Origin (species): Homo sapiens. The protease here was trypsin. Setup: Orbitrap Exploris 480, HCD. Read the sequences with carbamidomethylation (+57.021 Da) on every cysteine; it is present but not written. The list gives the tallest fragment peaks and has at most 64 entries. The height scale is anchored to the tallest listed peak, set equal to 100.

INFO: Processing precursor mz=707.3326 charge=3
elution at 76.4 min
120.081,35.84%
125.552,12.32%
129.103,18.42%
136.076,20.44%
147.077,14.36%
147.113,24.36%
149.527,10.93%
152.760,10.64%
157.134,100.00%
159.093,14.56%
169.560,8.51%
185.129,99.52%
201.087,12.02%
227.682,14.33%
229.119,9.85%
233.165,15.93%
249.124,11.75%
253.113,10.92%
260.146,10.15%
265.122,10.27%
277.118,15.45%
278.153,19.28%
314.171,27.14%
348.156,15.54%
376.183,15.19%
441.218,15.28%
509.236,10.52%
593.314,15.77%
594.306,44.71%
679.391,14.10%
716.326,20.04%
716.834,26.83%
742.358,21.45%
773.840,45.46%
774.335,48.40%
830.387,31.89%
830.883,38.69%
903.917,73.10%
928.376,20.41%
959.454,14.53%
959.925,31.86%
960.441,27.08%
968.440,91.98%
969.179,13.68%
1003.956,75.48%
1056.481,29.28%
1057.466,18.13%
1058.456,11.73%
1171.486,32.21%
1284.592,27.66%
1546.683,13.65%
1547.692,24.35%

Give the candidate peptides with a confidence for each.
  LAEFIDFLDKNDEEYMK (99%)

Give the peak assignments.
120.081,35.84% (imm. F)
125.552,12.32% (?)
129.103,18.42% (y1-H2O)
136.076,20.44% (imm. Y)
147.077,14.36% (?)
147.113,24.36% (y1)
149.527,10.93% (?)
152.760,10.64% (?)
157.134,100.00% (a2)
159.093,14.56% (?)
169.560,8.51% (?)
185.129,99.52% (b2)
201.087,12.02% (int(AE))
227.682,14.33% (?)
229.119,9.85% (int(ID))
233.165,15.93% (?)
249.124,11.75% (?)
253.113,10.92% (?)
260.146,10.15% (?)
265.122,10.27% (?)
277.118,15.45% (y4-NH3++)
278.153,19.28% (y2)
314.171,27.14% (b3)
348.156,15.54% (int(AEF))
376.183,15.19% (?)
441.218,15.28% (y3)
509.236,10.52% (?)
593.314,15.77% (?)
594.306,44.71% (?)
679.391,14.10% (?)
716.326,20.04% (y11++)
716.834,26.83% (y11++ M+1)
742.358,21.45% (?)
773.840,45.46% (y12++)
774.335,48.40% (y12++ M+1)
830.387,31.89% (y13++)
830.883,38.69% (y13++ M+1)
903.917,73.10% (y14++)
928.376,20.41% (y7)
959.454,14.53% (?)
959.925,31.86% (y15-NH3++)
960.441,27.08% (?)
968.440,91.98% (y15++)
969.179,13.68% (?)
1003.956,75.48% (y16++)
1056.481,29.28% (y8)
1057.466,18.13% (?)
1058.456,11.73% (?)
1171.486,32.21% (y9)
1284.592,27.66% (y10)
1546.683,13.65% (y12)
1547.692,24.35% (y12 M+1)

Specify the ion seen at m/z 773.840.
The ion at m/z 773.840 is y12++, corresponding to the last 12 residues (DFLDKNDEEYMK), charge 2+.

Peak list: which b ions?
b2 and b3.